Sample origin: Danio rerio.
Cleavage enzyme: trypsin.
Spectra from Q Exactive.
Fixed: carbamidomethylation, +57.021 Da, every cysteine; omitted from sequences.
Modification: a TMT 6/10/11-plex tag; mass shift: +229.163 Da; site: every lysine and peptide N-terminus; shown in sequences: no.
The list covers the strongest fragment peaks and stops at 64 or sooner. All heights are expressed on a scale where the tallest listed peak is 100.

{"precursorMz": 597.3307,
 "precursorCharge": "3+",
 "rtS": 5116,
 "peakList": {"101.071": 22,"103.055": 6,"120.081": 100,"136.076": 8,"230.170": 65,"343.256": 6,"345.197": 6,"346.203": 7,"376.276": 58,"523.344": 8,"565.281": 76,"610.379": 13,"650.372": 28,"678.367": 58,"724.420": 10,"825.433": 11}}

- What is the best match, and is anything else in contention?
  DYGIFQINSFK
Assignment confidence: firm

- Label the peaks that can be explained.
  376.276 → y1 +K
523.344 → y2 +F
610.379 → y3 +S
724.420 → y4 +N
345.197 → b1 +D
565.281 → b3 +YG
678.367 → b4 +I
825.433 → b5 +F
650.372 → a4
101.071 → immonium Q
120.081 → immonium F
136.076 → immonium Y
230.170 → tag ion